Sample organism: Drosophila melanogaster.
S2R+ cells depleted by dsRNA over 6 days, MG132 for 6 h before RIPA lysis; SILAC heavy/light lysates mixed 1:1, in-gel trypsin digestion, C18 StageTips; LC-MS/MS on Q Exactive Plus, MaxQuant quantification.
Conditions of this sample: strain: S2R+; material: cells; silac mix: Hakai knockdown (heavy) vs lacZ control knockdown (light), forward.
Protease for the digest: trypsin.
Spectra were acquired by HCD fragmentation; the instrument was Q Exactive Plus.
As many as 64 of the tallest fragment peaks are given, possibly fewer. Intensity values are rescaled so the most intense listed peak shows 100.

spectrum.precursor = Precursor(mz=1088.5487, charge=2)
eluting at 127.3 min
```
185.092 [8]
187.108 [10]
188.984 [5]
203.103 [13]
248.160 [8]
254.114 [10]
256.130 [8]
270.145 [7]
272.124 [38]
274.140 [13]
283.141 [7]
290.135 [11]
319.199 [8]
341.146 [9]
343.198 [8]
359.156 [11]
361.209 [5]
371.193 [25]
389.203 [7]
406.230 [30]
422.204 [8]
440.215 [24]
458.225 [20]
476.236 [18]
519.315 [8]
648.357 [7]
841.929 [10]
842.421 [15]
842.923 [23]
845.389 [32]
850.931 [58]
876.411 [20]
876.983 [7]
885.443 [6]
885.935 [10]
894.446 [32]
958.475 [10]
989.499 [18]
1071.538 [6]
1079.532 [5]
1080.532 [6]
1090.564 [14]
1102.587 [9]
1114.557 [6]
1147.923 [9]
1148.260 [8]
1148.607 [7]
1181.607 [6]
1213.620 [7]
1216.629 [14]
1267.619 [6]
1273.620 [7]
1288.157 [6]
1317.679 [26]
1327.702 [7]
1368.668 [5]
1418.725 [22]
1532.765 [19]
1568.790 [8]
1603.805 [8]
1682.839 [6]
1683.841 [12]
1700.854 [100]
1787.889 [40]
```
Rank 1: TTSVSPANTTNLLC[+125.0477]EISATK - near certain
Molecular formula: C91H154N24O35S
Theoretical neutral mass: 2175.0729 Da
Precursor mass error: +4.6 ppm
Bond coverage: 17 of 19
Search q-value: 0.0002
Protein match: GTPase-GDP dissociation stimulator vimar (vimar, A1Z6S7)
Position in protein: 15-34
Residues the ladder does not order: T19-K20
Fragment matches:
- 248.160: y2
- 319.199: y3
- 406.230: y4
- 519.315: y5
- 648.357: y6
- 876.411: y7
- 989.499: y8
- 1102.587: y9
- 1216.629: y10
- 1317.679: y11
- 1418.725: y12
- 1532.765: y13
- 1603.805: y14
- 1700.854: y15
- 850.931: y15++
- 1787.889: y16
- 894.446: y16++
- 203.103: b2
- 290.135: b3
- 389.203: b4
- 476.236: b5
- 1682.839: y15-H2O
- 1683.841: y15-NH3
- 841.929: y15-H2O++
- 842.421: y15-NH3++
- 885.443: y16-H2O++
- 885.935: y16-NH3++
- 185.092: b2-H2O
- 272.124: b3-H2O
- 371.193: b4-H2O
- 458.225: b5-H2O
- 361.209: a4
- 1079.532: p-H2O++
- 187.108: int. SV
- 256.130: int. SPA
- 274.140: int. SVS
- 283.141: int. PAN
- 842.923: y15-NH3++ isotope